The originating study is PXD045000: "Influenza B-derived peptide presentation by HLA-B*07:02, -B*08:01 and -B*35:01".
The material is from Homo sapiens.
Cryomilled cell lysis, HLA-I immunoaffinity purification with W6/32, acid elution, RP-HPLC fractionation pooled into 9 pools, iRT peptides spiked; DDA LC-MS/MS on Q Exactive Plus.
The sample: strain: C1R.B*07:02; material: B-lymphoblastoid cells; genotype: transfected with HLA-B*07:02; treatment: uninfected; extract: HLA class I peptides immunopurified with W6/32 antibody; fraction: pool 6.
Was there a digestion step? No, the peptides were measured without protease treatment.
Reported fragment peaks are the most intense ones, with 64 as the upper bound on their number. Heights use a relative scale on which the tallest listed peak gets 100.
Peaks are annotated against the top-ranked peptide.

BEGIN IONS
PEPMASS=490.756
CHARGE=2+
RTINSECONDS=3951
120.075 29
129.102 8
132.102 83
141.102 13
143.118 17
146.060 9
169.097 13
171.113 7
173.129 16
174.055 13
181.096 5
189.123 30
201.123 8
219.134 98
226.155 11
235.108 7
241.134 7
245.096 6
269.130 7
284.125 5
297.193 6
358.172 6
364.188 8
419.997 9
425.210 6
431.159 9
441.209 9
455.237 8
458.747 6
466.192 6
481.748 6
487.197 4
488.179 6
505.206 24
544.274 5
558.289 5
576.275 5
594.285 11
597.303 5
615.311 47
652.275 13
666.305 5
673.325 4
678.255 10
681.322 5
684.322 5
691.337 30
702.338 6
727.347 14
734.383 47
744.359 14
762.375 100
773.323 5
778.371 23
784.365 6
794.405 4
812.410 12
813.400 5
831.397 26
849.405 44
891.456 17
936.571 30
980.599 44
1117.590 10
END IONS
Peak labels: 132.10: y1 +I; 219.13: y2 +S; 812.41: y9; 169.10: b2 +AP; 284.13: b3 +D; 594.29: b7; 691.34: b8 +P; 762.38: b9 +A; 849.41: b10 +S; 201.12: y2-18; 794.41: y9-18; 891.46: y10-18; 576.28: b7-18; 673.33: b8-18; 744.36: b9-18; 831.40: b10-18; 141.10: a2; 734.38: a9; 481.75: precursor-18^2+
Peptide candidates:
#1 APDAAPAPASI (high)
PTMs: none; Elemental formula: C43H69N11O15; Monoisotopic mass: 979.4975 Da; Backbone bonds with an ion: 6 of 10; Source protein: tRNA endonuclease ANKZF1 (ANKZF1, Q9H8Y5); Protein positions: 4-14; Organism: Homo sapiens; Observed mass: 979.497 Da